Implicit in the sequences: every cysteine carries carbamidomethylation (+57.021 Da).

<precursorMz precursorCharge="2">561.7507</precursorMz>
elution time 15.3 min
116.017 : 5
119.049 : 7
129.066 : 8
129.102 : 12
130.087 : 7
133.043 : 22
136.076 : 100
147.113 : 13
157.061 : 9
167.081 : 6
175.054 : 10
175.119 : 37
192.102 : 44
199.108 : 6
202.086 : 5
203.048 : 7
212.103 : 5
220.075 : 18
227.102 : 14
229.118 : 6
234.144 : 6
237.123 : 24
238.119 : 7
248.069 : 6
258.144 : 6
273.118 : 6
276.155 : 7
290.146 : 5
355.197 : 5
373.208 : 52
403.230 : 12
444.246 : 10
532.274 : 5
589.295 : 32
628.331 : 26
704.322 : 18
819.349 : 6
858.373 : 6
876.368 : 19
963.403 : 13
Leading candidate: YTDDPSAPEK
Estimated confidence: very high, 99%
Also possible: none
Theoretical neutral mass: 1121.4877 Da
Precursor error: -0.7 ppm
Matched intensity: 46%
Cleavages seen: 5 of 9
Matched peaks: 129.102 -> y1-18, 130.087 -> y1-17, 136.076 -> immonium Y, 147.113 -> y1, 199.108 -> int. PE-28, 227.102 -> int. PE, 237.123 -> a2, 258.144 -> y2-18, 276.155 -> y2, 355.197 -> y3-18, 373.208 -> y3, 444.246 -> y4, 628.331 -> y6
Probable second peptide in the scan: CSGDDGELDR (2+, m/z 562.22): 175.119 -> y1, 248.069 -> b2, 290.146 -> y2, 403.230 -> y3, 532.274 -> y4, 589.295 -> y5, 704.322 -> y6, 819.349 -> y7, 876.368 -> y8, 963.403 -> y9

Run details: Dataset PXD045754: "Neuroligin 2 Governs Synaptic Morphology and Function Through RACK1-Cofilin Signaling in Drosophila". Origin (species): Drosophila melanogaster. Sample details: extract: affinity pull-down. Proteins were cut into peptides with trypsin. Fragment spectra were generated by HCD and measured on Q Exactive.